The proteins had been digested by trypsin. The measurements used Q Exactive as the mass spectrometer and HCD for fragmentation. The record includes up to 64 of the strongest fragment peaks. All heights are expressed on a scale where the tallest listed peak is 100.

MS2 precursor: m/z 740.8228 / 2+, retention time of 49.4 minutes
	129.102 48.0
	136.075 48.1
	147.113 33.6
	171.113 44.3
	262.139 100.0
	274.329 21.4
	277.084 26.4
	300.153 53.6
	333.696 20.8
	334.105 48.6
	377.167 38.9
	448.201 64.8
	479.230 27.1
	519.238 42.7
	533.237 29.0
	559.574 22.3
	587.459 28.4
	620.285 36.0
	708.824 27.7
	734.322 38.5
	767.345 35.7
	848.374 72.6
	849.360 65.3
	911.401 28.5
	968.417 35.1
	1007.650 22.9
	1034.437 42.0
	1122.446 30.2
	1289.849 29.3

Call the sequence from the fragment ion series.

The neutral mass calculated from the precursor m/z 740.8228 and charge 2+ is 1479.631 Da.

y ions: C-terminus first, starting mass water plus a proton (19.018):
y1 147.113: +128.095 = K
y2 262.139: +115.026 = D
y3 377.167: +115.028 = D
y4 448.201: +71.034 = A
y5 519.238: +71.037 = A
y6 620.285: +101.047 = T
y7 734.322: +114.037 = N
y8 848.374: +114.052 = N
y9 1034.437: +186.063 = W
Step from the final y ion to the whole peptide (MH+): 446.20 = a gap of unknown composition

The b ladder begins at 1.007 (a proton) and is read from the N-terminus:
b2 171.113: +170.106 = a gap consistent with A + V, or G + L/I
b3 300.153: +129.040 = E

Across the two ladders, b 300.153 to the complement of y 1034.437: 147.06 = M(+15.99)

Reading, N- to C-terminus: <gap 170.106>EM(+15.99)WNNTAADDK (unresolved stretches are given as masses).

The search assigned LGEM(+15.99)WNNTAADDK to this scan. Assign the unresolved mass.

Gap 170.106 -> LG (170.106)
The whole peptide comes to 1479.630 Da, against 1479.631 measured.

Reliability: 99%
Assignments: 129.102 (y1-H2O), 147.113 (y1), 171.113 (b2), 262.139 (y2), 277.084 (int. EM(+15.99)), 300.153 (b3), 334.105 (int. GEM(+15.99)), 377.167 (y3), 448.201 (y4), 519.238 (y5), 620.285 (y6), 708.824 (p-CH4SO 2+), 734.322 (y7), 848.374 (y8), 1034.437 (y9)